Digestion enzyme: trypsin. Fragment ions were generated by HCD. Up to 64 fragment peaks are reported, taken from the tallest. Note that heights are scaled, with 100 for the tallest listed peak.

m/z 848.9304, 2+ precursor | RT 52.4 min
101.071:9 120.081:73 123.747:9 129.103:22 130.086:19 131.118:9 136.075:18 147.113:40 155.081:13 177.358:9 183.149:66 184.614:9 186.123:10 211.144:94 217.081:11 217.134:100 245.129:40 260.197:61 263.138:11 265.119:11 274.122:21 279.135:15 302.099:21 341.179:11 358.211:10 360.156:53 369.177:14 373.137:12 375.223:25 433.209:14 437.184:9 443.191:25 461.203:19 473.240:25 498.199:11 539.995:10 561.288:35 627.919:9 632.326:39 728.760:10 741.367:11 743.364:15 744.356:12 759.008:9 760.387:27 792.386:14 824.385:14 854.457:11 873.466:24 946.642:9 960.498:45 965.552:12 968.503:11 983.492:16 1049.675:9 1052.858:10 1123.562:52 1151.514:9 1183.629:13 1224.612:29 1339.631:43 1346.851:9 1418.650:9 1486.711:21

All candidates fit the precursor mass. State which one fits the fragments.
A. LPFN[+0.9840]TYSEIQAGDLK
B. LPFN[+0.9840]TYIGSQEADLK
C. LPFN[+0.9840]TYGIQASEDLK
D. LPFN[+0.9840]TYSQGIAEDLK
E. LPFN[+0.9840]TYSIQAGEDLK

LPFN[+0.9840]TYSIQAGEDLK, candidate E. b and y ions with a match: 14 for A, 12 for B, 12 for C, 14 for D and 17 for E.

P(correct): 99%
Matched peaks:
101.071	imm Q
120.081	imm F
129.103	y1-H2O
130.086	y1-NH3
136.075	imm Y
147.113	y1
183.149	a2
211.144	b2
217.081	N[+0.9840]T internal
217.134	PF-CO internal
245.129	PF internal
260.197	y2
265.119	TY internal
302.099	GED internal
358.211	b3
360.156	PFN[+0.9840] internal
373.137	AGED internal
375.223	y3
461.203	PFN[+0.9840]T internal
473.240	b4
561.288	y5
632.326	y6
743.364	y7-NH3
760.387	y7
792.386	y14++
824.385	b7
873.466	y8
960.498	y9
1123.562	y10
1224.612	y11
1339.631	y12
1486.711	y13